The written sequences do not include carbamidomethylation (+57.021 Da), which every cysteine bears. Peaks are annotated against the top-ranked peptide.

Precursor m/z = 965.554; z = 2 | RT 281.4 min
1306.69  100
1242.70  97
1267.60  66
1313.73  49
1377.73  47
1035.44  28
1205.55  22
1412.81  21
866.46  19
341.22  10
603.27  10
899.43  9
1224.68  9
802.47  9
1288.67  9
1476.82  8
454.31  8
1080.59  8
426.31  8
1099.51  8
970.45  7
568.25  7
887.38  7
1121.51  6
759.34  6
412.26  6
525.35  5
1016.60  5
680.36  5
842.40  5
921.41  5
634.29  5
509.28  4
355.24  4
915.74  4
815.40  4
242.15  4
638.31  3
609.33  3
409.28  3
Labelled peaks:
internal LAG	242.15
b4+	341.22
internal LAGL	355.24
b5+	454.31
y5+	609.33
y13-H2O++	680.36
y8-CH4SO+	802.47
y8+	866.46
y10-CH4SO+	1016.60
y10+	1080.59
y12-CH4SO+	1242.70
y12-H2O+	1288.67
y12+	1306.69
y13-CH4SO+	1313.73
y13+	1377.73
y14-CH4SO+	1412.81
y14+	1476.82
Sequence: VLAGLVAPETLGSLLM(ox)TTK
Certainty: probable
Formula: C86H152N20O27S | Intensity explained: 63% | Backbone bonds with an ion: 7 of 18 | From protein: Coatomer subunit gamma (BN1205_020600, B6KDL6) | Protein positions: 780-798 | Taxon: Toxoplasma gondii | Precursor neutral mass: 1929.093 Da
Further peaks fit a co-eluting peptide: NM(ox)ITGTSQADVALLVVPAEAGGFEGAFSK (3+, m/z 966.15): y5+ 509.28, y9+ 899.43, y11+ 1099.51, b12+ 1205.55, y13+ 1267.60

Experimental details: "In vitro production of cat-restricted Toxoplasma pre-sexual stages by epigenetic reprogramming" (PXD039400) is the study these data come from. The study covers Homo sapiens and Toxoplasma gondii RH. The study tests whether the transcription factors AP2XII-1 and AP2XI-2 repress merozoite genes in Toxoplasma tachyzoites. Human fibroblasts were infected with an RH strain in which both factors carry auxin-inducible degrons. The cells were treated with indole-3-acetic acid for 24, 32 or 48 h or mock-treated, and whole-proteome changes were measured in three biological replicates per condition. The sample: strain: RH AP2XII-1 mAID / AP2XI-2 mAID; material: infected human foreskin fibroblast cells; genotype: AP2XII-1 and AP2XI-2 conditional double knockdown (auxin-inducible degron); treatment: indole-3-acetic acid (AP2 depletion); time: 48 h; medium: DMEM with 10% fetal bovine serum. The proteins were cleaved with trypsin. The peptides were measured on Q Exactive HF.